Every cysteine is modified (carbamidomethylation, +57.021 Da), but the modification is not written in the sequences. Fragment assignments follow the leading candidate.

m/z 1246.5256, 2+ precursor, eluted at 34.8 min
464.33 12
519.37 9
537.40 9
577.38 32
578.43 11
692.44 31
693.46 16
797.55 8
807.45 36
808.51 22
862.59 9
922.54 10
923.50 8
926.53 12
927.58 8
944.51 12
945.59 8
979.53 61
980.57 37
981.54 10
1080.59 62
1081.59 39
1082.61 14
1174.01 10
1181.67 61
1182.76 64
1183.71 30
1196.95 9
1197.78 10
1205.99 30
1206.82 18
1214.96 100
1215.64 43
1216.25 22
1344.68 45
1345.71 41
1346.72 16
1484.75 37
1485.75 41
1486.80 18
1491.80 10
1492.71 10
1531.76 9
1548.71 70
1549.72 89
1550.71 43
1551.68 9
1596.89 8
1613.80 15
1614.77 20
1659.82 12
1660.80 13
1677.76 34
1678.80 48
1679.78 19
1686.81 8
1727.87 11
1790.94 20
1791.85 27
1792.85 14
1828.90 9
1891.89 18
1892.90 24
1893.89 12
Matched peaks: y(4) (464.33); y(5) (577.38); y(6) (692.44); y(7) (807.45); y(8) (922.54); y(9) (979.53); y(10) (1080.59); y(11) (1181.67); y(12) (1344.68); y(13) (1491.80); y(14) (1548.71); y(15) (1677.76); y(16) (1790.94); y(17) (1891.89); b(9) (944.51); y(14)-NH3 (1531.76); y(15)-H2O (1659.82); b(8)-H2O (797.55); b(9)-H2O (926.53); y(5) isotope (578.43); y(6) isotope (693.46); y(7) isotope (808.51); y(8) isotope (923.50); b(9)-H2O isotope (927.58); b(9) isotope (945.59); y(9) isotope (980.57); y(10) isotope (1081.59); y(12) isotope (1345.71); y(13) isotope (1492.71); y(15)-H2O isotope (1660.80); y(16) isotope (1791.85); y(17) isotope (1892.90)
Likeliest peptide: GPADM[+15.9949]LTLEGM[+15.9949]YTTGDDDLSDSR
Probability correct: 98%
Precursor error: -0.0 ppm | Share of listed intensity explained: 51% | Bond coverage: 14 of 22 | Neutral mass: 2491.037 Da | Residues whose order the peaks leave open: G1-L6, S20-R23

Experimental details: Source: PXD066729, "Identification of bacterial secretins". Digest: trypsin. The instrument was LTQ Orbitrap Elite, and the fragmentation method was CID. Fragment m/z values are accurate only to about 0.5.